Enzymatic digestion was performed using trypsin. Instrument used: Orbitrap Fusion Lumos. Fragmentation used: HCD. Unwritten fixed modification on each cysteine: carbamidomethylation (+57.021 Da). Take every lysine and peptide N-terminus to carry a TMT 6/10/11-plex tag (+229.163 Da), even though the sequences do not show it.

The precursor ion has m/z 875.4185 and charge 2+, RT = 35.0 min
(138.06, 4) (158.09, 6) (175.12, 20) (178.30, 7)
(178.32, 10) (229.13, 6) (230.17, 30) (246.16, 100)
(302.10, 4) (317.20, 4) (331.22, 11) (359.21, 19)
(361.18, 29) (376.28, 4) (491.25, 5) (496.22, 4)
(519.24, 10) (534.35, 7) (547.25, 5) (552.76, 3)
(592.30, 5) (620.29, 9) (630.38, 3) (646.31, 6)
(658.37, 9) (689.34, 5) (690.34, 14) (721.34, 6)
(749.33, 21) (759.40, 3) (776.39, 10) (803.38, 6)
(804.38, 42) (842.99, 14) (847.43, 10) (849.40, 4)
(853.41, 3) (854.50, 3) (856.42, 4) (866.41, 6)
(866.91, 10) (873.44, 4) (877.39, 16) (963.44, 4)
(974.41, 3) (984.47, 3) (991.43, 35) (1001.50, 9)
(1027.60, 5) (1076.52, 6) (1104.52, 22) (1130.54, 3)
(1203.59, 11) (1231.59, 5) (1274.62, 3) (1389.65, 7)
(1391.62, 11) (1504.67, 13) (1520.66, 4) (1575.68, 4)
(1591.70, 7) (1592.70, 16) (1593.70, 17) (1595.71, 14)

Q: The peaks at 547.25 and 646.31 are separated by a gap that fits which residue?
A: The residue matching the gap of 99.06 is valine (V), residue mass 99.07.

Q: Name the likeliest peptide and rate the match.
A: ECTEQNLVADDAR (confident)

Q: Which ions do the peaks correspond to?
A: 175.12: y(1), 246.16: y(2), 361.18: y(3), 547.25: y(5), 646.31: y(6), 759.40: y(7), 873.44: y(8), 1001.50: y(9), 1130.54: y(10), 1231.59: y(11), 1391.62: y(12), 359.21: b(1), 519.24: b(2), 620.29: b(3), 749.33: b(4), 877.39: b(5), 991.43: b(6), 1104.52: b(7), 1203.59: b(8), 1274.62: b(9), 1389.65: b(10), 1504.67: b(11), 158.09: y(1)-17, 229.13: y(2)-17, 856.42: y(8)-17, 984.47: y(9)-17, 974.41: b(6)-17, 331.22: a(1), 491.25: a(2), 592.30: a(3), 721.34: a(4), 849.40: a(5), 963.44: a(6), 1076.52: a(7), 866.41: precursor-18^2, 866.91: precursor-17^2, 302.10: internal-ADD, 230.17: tag ion

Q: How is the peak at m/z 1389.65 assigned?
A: m/z 1389.65 = b(10); the first 10 residues (ECTEQNLVAD), charge 1+.

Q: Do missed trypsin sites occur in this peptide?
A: There are none.

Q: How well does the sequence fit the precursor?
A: Calculation gives m/z 875.4174, hence an error of +1.3 ppm.

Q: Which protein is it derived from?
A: Protein WVD2-like 2 (WDL2, Q9ASW8), residues 43 to 55 (not unique: other genes encoding it, 1).